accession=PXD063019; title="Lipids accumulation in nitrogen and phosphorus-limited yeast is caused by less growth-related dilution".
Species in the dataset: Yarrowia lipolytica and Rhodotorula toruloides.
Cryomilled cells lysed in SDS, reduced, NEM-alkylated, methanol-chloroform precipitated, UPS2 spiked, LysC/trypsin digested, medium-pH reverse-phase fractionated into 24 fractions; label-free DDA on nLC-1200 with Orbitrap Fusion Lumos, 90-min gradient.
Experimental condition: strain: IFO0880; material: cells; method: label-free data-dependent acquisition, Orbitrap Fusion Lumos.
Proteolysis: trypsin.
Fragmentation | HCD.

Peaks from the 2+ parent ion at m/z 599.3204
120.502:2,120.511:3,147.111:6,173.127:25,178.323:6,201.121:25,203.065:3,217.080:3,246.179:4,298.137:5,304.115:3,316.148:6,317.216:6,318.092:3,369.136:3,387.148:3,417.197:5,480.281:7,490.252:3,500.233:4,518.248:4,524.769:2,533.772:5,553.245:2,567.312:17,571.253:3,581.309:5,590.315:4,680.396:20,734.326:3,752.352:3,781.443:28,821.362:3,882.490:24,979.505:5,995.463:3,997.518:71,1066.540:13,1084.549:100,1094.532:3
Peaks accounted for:
m/z 147.111: y1
m/z 246.179: y2
m/z 317.216: y3
m/z 480.281: y4
m/z 567.312: y5
m/z 680.396: y6
m/z 781.443: y7
m/z 882.490: y8
m/z 997.518: y9
m/z 1084.549: y10
m/z 201.121: b2
m/z 316.148: b3
m/z 417.197: b4
m/z 518.248: b5
m/z 979.505: y9-H2O
m/z 490.252: y9-H2O^2+
m/z 1066.540: y10-H2O
m/z 533.772: y10-H2O^2+
m/z 298.137: b3-H2O
m/z 500.233: b5-H2O
m/z 173.127: a2
m/z 590.315: prec-H2O^2+
m/z 203.065: int SD
m/z 217.080: int DT
m/z 304.115: int SDT
Candidate peptides:
* ISDTTLSYAVK - 0.99
Chemical formula: C53H88N12O19; Calculated mass: 1196.6289 Da; Error: -2.2 ppm; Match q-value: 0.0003; Precursor neutral mass: 1196.626 Da